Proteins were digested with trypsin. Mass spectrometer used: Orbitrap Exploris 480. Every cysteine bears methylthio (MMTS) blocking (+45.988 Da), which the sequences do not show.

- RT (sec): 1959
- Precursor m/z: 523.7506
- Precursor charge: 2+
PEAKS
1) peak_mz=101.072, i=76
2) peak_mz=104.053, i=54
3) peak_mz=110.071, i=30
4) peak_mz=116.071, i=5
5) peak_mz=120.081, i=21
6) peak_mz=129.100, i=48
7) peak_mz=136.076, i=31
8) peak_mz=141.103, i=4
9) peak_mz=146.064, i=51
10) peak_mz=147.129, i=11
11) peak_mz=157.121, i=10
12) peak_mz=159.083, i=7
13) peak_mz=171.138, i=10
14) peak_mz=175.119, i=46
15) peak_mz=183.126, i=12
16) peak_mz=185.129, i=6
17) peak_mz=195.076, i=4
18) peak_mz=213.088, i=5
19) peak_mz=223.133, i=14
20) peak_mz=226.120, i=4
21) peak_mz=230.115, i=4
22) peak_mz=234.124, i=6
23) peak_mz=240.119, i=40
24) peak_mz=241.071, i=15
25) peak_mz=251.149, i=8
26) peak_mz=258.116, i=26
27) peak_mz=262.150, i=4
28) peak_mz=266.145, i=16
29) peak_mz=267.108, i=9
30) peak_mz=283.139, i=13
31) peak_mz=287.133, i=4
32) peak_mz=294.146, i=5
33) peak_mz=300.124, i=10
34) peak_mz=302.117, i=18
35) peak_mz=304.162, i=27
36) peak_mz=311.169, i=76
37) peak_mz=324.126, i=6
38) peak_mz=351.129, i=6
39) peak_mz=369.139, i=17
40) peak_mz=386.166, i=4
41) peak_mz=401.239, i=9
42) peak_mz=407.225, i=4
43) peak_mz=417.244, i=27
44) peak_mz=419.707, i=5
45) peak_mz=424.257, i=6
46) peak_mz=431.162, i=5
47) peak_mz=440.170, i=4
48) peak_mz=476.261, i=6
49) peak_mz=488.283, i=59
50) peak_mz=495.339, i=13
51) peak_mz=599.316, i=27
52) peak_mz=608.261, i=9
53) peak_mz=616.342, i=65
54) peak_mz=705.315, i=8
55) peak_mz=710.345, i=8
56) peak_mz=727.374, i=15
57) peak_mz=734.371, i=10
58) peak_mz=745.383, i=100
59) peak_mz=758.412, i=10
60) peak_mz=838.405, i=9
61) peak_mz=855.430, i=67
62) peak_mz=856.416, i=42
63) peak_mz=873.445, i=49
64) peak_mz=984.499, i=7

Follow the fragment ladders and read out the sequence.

The neutral mass of the precursor (m/z 523.7506, 2+) is 1045.487 Da.

Reading from the C-terminal end, the y series starts at water plus a proton (19.018):
y1 175.119: +156.101 = R
y2 304.162: +129.043 = E
y3 417.244: +113.082 = L/I
y4 488.283: +71.039 = A
y5 616.342: +128.059 = Q
y6 745.383: +129.041 = E
y7 873.445: +128.062 = Q
Last y ion to MH+: 173.05 = M with the terminal +42.01

b ladder (N-terminus first), start = proton (1.007):
b2 302.117: +301.110 = a gap that fits D + W (order open)
b3 431.162: +129.045 = E

Matched peptide: (ac)-MQEQALER. Calculated mass: 1045.486 Da. Caveat: nothing in these steps tells L from I.

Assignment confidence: 0.99
Explained peaks:
mz,ion
101.072,Imm-Q
104.053,Imm-M
146.064,a1
175.119,y1
185.129,internal AL
287.133,y2-NH3
302.117,b2
304.162,y2
386.166,internal QEQ
417.244,y3
431.162,b3
488.283,y4
599.316,y5-NH3
616.342,y5
727.374,y6-H2O
745.383,y6
855.430,y7-H2O
856.416,y7-NH3
873.445,y7